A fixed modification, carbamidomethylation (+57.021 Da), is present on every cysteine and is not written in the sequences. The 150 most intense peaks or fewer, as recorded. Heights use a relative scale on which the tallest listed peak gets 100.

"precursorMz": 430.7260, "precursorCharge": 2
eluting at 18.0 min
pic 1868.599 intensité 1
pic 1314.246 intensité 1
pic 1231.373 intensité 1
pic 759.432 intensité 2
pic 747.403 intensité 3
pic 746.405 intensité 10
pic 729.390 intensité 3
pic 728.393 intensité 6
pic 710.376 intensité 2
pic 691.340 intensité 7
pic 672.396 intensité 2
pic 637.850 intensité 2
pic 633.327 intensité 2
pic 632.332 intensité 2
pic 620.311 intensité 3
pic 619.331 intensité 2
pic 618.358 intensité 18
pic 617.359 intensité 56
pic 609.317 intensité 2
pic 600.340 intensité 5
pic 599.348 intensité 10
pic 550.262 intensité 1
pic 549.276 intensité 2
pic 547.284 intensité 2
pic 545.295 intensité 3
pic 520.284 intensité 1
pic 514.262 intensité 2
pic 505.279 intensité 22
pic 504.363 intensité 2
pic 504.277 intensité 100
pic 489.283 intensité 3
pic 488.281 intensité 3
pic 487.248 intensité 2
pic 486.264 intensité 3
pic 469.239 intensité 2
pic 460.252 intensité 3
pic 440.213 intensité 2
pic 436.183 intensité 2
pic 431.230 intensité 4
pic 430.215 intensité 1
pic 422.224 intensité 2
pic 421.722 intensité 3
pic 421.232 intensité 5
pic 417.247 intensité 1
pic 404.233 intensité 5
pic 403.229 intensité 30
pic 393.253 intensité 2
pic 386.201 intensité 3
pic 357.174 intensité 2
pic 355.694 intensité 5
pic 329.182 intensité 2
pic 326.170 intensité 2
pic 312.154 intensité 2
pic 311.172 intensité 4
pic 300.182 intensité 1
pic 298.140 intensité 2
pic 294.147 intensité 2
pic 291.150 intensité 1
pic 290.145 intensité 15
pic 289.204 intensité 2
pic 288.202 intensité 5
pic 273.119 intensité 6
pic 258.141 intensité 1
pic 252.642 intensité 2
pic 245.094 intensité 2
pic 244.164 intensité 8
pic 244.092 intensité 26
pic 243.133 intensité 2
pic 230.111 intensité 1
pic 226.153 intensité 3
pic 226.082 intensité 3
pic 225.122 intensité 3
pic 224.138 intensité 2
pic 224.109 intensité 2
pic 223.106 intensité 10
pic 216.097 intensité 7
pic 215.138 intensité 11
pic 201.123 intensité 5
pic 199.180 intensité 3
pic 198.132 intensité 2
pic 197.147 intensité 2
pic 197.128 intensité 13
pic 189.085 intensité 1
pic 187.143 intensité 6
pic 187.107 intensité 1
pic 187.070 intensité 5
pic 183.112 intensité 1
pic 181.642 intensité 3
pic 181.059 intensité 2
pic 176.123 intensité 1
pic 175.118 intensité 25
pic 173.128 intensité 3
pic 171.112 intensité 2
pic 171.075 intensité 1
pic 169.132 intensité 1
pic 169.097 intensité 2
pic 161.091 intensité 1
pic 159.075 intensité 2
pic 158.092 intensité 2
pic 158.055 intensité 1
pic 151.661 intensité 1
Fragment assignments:
y1+: 175.118
y2+: 290.145
y3+: 403.229
y4+: 504.277
y4++: 252.642
y5+: 617.359
y6+: 746.405
b3+: 244.092
b4+: 357.174
y1-NH3+: 158.092
y2-NH3+: 273.119
y3-NH3+: 386.201
y4-H2O+: 486.264
y4-NH3+: 487.248
y5-H2O+: 599.348
y5-NH3+: 600.340
y5-H2O++: 300.182
y6-H2O+: 728.393
b3-H2O+: 226.082
b5-H2O+: 440.213
a3+: 216.097
a4+: 329.182
p-H2O++: 421.722
int. GE-CO: 159.075
int. GE: 187.070
int. LT-CO: 187.143
int. LT-H2O: 197.128
int. LT: 215.138
int. EL-H2O: 225.122
int. EL: 243.133
y1+ 13C: 176.123
int. LT-H2O 13C: 198.132
b3+ 13C: 245.094
y2+ 13C: 291.150
y3+ 13C: 404.233
p-H2O++ 13C: 422.224
y4+ 13C: 505.279
y5+ 13C: 618.358
y6+ 13C: 747.403
Likeliest peptide: GGELTLDR
Est. probability: 0.99
Next best: none found
Calculated mass: 859.4399 Da; Mass error: -2.9 ppm; Intensity explained: 73%; Cleavages seen: 6 of 7; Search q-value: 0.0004; Precursor neutral mass: 859.437 Da

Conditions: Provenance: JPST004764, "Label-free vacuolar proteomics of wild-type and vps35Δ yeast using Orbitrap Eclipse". The biological source of the sample is Saccharomyces cerevisiae. Digested with trypsin. Mass spectrometer: Orbitrap Eclipse. Fragmentation method: HCD.